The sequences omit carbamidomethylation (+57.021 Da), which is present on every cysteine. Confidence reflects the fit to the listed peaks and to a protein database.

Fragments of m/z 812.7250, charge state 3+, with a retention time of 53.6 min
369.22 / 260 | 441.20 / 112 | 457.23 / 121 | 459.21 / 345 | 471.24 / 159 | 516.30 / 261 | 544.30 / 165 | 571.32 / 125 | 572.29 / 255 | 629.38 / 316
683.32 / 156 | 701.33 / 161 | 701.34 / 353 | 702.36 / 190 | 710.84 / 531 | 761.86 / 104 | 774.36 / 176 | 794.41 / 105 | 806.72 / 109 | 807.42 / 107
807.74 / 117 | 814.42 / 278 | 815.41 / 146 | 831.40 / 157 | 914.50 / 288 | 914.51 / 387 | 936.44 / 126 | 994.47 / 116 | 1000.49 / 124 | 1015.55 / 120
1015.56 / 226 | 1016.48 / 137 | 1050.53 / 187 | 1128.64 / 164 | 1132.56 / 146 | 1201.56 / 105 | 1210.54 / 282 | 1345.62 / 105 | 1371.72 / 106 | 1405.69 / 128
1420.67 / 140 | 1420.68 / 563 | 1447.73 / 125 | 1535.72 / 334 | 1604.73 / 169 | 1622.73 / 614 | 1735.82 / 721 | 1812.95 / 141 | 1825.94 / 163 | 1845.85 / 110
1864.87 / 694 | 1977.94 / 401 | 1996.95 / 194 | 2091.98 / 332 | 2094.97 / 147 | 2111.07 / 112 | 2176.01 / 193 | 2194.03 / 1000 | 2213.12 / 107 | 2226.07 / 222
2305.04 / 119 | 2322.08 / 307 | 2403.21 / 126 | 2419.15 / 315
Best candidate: LETDLEISDPLSEYEMLSHSK
P(correct): 99%
PTMs: none
Molecular formula: C105H166N24O40S
Monoisotopic mass: 2435.1414 Da
Intensity explained: 54%
Backbone bonds with an ion: 12 of 20
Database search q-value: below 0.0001
Protein match: glycine dehydrogenase (aminomethyl-transferring) (gcvP, A0A3M7TGG4)
Protein positions: 44-64
Observed mass: 2435.153 Da
Order not fixed by the main ion series: L1-E2, T3-D4, P10-L11, S12-E13, L17-K21
Annotation: y5 571.32; y6 702.36; y7 831.40; y8 994.47; y10 1210.54; y12 1420.68; y12^2 710.84; y13 1535.72; y14 1622.73; y15 1735.82; y16 1864.87; y17 1977.94; y19 2194.03; b4 459.21; b5 572.29; b6 701.33; b7 814.42; b9 1016.48; y14-18 1604.73; y19-18 2176.01; y20-18 2305.04; b4-18 441.20; b6-18 683.32; a5 544.30; prec-18^3 806.72; int. DLEI 471.24

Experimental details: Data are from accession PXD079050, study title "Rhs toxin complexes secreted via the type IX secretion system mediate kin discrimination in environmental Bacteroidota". Organism(s): Chryseobacterium nematophagum. Sample details: material: culture supernatant (secreted proteins); time: overnight culture; extract: TCA precipitation. The protease used was trypsin. Mass spectrometer used: timsTOF HT.